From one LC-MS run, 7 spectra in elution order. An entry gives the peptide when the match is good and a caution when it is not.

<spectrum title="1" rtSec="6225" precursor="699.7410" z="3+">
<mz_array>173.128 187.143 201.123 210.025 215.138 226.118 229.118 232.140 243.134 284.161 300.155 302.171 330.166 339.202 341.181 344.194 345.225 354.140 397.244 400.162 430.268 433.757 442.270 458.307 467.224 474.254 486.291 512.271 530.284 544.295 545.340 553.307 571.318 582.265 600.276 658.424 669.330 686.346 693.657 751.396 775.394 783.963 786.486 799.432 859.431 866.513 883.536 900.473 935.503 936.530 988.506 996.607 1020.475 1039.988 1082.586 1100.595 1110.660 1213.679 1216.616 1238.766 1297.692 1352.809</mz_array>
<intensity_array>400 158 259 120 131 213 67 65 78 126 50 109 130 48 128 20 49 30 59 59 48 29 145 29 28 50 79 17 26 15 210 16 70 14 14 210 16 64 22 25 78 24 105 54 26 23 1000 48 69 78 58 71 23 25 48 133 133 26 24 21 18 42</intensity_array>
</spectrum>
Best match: SITIDITNKNIPQLSLIGR with an M+1 precursor, 99%
Interpreted peaks: a2 (173.128), internal IT-CO (187.143), b2 (201.123), internal IT (215.138), internal PQ (226.118), internal ID (229.118), y2 (232.140), b3-H2O (284.161), b3 (302.171), internal TID (330.166), internal IPQ (339.202), internal TNK (344.194), y3 (345.225), b4-H2O (397.244), y8-NH3 2+ (433.757), y8 2+ (442.270), y4 (458.307), b5-H2O (512.271), b5 (530.284), y5 (545.340), y6 (658.424), y14 2+ (783.963), y7 (786.486), y8-NH3 (866.513), y8 (883.536), y9 (996.607), b10-H2O (1082.586), b10 (1100.595), y10 (1110.660), b11 (1213.679), y11 (1238.766), y12 (1352.809)

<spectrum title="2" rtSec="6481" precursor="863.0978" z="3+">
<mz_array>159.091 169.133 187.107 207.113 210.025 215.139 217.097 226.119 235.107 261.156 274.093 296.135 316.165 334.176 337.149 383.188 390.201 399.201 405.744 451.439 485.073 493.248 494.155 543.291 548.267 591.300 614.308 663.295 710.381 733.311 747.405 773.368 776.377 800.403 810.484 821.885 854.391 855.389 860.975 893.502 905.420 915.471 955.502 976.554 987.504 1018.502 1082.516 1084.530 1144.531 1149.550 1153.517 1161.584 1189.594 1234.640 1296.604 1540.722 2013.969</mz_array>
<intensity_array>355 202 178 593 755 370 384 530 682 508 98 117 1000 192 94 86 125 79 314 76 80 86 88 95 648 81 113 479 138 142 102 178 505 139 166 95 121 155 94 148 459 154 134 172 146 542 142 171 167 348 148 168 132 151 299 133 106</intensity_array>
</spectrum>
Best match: FSVVDQEKIDKFMLELDGTENK with an M+2 precursor, 99%
Interpreted peaks: internal SV (187.107), a2 (207.113), b2-H2O (217.097), b2 (235.107), y2 (261.156), b3-H2O (316.165), b3 (334.176), y3 (390.201), b5 (548.267), y6 (663.295), y7 (776.377), y8 (905.420), y9 (1018.502), y10 (1149.550), b10 (1161.584), y11 (1296.604)

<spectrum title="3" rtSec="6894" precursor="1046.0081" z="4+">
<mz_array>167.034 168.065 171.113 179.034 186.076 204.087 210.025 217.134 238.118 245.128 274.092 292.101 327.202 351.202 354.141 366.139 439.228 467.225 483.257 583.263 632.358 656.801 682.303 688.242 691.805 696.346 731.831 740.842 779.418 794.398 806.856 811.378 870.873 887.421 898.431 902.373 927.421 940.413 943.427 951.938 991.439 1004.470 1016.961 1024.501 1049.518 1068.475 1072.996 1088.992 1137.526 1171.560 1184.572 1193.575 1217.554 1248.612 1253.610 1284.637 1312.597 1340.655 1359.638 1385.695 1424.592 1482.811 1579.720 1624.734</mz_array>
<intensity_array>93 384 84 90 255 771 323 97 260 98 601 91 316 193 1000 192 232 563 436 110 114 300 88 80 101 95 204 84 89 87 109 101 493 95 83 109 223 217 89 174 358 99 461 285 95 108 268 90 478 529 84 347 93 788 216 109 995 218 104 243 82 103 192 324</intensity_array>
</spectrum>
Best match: YKPPPNEAFTDSSHTVMEIQLPTGVQPFQEDLNM[Oxidation]FR with an M+1 precursor, 80%
Interpreted peaks: y4 (583.263), y10 2+ (656.801), y5 (696.346), y6 (811.378), y7 (940.413), b17-NH3 2+ (943.427), b17 2+ (951.938), y8-CH4SO (1004.470), y8 (1068.475), b19 2+ (1072.996), b21-H2O 2+ (1184.572), b21 2+ (1193.575), y10 (1312.597), y13-NH3 (1579.720)

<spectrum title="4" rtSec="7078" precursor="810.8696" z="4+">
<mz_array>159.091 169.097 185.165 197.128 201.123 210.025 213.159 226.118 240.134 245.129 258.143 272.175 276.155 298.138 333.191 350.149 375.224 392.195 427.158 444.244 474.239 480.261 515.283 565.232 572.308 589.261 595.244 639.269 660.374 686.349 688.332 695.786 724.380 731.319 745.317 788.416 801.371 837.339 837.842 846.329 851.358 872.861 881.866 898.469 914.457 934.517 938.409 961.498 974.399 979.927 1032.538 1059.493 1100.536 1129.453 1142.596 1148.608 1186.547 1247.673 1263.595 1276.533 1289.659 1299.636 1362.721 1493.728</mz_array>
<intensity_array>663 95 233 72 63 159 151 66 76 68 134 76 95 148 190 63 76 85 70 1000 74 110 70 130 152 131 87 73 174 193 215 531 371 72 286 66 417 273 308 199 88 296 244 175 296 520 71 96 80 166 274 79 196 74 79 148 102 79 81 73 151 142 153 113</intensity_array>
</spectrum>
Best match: SSHDSVTHYDFNVDSAITYWLDNGAPAEK with an M+1 precursor, 99%
Interpreted peaks: imm W (159.091), internal AP (169.097), internal VT (201.123), internal GAP (226.118), internal APA (240.134), y5 2+ (258.143), y2 (276.155), internal PAE (298.138), internal YW (350.149), b4 (427.158), y4 (444.244), y5 (515.283), b10 2+ (565.232), y6 (572.308), b6-H2O (595.244), y7 (686.349), b12 2+ (695.786), b13 2+ (745.317), y8 (801.371), b15-H2O 2+ (837.339), b15-NH3 2+ (837.842), b8 (851.358), b16-H2O 2+ (872.861), b16 2+ (881.866), y9 (914.457), b17 2+ (938.409), b18-H2O 2+ (979.927), y10 (1100.536), b10 (1129.453), y21-NH3 2+ (1186.547), y11 (1263.595), b11 (1276.533)

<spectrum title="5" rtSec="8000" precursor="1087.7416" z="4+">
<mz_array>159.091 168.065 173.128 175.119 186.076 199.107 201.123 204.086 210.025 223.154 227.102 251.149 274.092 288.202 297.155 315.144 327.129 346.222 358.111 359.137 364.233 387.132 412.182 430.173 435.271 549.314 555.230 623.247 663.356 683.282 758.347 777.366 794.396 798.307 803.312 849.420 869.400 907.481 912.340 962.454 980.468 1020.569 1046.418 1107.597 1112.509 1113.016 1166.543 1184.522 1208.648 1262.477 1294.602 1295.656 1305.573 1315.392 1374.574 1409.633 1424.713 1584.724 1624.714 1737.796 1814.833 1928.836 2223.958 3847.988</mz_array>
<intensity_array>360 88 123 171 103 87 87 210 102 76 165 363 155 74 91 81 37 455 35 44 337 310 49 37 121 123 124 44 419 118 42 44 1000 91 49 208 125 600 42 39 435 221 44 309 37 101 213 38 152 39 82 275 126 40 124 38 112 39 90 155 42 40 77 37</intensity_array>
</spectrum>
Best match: HLIPDSWMWQDTNLPEC[Carbamidomethyl]PAQDNNC[Carbamidomethyl]ESTSLIMNNFLR with an M+1 precursor, 98%
Interpreted peaks: imm W (159.091), internal SL-CO (173.128), y1 (175.119), internal PE-CO (199.107), internal SL (201.123), a2 (223.154), internal PE (227.102), b2 (251.149), y2 (288.202), internal PAQ (297.155), internal WQ (315.144), b3-H2O (346.222), b3 (364.233), internal PEC[Carbamidomethyl] (387.132), internal PAQD (412.182), internal WQD (430.173), y3 (435.271), y4 (549.314), b6 (663.356), internal PEC[Carbamidomethyl]PAQ (683.282), y6-NH3 (777.366), y6 (794.396), internal PDSWMW (803.312), b7 (849.420), b14 2+ (869.400), y7 (907.481), b8-H2O (962.454), b8 (980.468), y8 (1020.569), y9 (1107.597), y19 2+ (1112.509), y19 2+ iso1 (1113.016), b9 (1166.543), y10 (1208.648), b10 (1294.602), y11 (1295.656), y22 2+ (1305.573), b11 (1409.633), y12 (1424.713), y13 (1584.724), b13 (1624.714), b14 (1737.796)

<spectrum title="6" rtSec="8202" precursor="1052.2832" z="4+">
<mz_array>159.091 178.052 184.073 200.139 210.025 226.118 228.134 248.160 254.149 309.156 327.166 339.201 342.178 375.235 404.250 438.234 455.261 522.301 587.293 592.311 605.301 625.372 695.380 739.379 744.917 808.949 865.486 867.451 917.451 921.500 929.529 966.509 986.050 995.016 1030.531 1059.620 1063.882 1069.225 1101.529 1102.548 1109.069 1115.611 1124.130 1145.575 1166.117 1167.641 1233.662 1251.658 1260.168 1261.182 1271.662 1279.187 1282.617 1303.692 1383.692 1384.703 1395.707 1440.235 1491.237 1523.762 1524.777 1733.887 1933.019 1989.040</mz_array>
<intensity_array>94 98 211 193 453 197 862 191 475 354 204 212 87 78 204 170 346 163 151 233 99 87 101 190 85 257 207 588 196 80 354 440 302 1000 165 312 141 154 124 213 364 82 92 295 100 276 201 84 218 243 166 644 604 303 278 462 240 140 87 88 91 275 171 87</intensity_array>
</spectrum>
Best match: GTLFWSGSYPQTLC[Carbamidomethyl]SGESQFLQLQVRPGQLVFGMGVTK with an M+2 precursor, 90%
Interpreted peaks: imm W (159.091), y2 (248.160), b3-H2O (254.149), internal PQT-H2O (309.156), internal PQT (327.166), y4 (404.250), b5-H2O (587.293), y6 (592.311), b5 (605.301), y13 2+ (695.380), y7 (739.379), y14 2+ (744.917), y15 2+ (808.949), y16 2+ (865.486), y17 2+ (929.529), y18 2+ (986.050), y29 3+ (1069.225), y12 (1233.662), y23-NH3 2+ (1251.658), y23 2+ (1260.168), y24 2+ (1303.692), y25 2+ (1383.692), y26 2+ (1440.235)

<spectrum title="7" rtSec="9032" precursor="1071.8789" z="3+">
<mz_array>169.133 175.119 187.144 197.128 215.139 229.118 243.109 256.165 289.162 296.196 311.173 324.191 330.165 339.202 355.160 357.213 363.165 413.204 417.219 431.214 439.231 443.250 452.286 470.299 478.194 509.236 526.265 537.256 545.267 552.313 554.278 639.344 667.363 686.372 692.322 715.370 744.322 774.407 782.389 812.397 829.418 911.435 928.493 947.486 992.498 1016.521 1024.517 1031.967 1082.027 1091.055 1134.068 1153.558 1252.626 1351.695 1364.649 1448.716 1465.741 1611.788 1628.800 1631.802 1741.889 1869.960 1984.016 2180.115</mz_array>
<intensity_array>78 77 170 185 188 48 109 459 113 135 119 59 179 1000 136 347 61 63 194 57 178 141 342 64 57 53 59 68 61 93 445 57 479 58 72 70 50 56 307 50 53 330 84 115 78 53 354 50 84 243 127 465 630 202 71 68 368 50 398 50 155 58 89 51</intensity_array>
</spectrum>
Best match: [Carbamyl]-VITLDTNFSPVNQLYNVVELEDIHQNR, 90%
Interpreted peaks: internal PV-CO (169.133), y1 (175.119), internal IT-CO (187.144), internal PV (197.128), internal IT (215.139), internal LD (229.118), internal NQ (243.109), b2 (256.165), y2 (289.162), internal PVN (311.173), internal TLD (330.165), b3-H2O (339.202), b3 (357.213), internal TNF (363.165), y3 (417.219), internal TLDT (431.214), internal PVNQ (439.231), internal ITLD (443.250), b4-H2O (452.286), b4 (470.299), internal DTNF (478.194), y4-NH3 (537.256), internal PVNQL (552.313), y4 (554.278), y5 (667.363), b6 (686.372), y6 (782.389), y7 (911.435), b8 (947.486), y16 2+ (992.498), y8 (1024.517), y19 2+ (1134.068), y9 (1153.558), y10 (1252.626), y11 (1351.695), y12-NH3 (1448.716), y12 (1465.741), y13-NH3 (1611.788), y13 (1628.800), y14 (1741.889), y15 (1869.960), y18 (2180.115)

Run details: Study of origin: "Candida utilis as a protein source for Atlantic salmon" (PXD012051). Material from Salmo salar was analysed. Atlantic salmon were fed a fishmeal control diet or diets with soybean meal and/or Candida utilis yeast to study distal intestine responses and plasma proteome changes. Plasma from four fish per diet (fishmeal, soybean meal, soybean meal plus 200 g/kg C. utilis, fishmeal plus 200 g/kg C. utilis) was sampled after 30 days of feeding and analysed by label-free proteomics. Experimental condition: material: blood plasma. The protease here was trypsin. The peptides were measured on Q Exactive.